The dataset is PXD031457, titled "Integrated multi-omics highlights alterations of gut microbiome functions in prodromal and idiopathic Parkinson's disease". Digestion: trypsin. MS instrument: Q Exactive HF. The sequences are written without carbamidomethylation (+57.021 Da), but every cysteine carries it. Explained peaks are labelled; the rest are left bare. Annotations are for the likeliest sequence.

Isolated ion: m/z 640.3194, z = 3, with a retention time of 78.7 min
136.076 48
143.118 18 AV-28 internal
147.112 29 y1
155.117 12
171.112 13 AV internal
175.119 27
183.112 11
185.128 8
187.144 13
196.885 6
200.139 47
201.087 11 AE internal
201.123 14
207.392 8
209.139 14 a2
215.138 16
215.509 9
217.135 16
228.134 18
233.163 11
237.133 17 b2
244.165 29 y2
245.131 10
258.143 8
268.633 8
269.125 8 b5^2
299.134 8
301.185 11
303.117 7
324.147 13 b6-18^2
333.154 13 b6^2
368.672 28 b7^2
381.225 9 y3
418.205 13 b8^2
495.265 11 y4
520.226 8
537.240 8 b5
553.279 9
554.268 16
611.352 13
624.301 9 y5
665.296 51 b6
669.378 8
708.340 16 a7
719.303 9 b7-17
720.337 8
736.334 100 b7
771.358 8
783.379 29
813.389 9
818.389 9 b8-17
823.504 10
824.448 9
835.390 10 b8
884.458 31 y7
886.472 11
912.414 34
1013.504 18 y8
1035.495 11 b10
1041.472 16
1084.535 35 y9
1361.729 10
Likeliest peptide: HVENGQAVAEFLENHPK
Assignment confidence: 0.99
Other contenders: -
Molecular formula: C84H127N25O27 | Monoisotopic mass: 1917.9333 Da | Backbone bonds with an ion: 12 of 16 | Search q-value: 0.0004 | Measured neutral mass: 1917.936 Da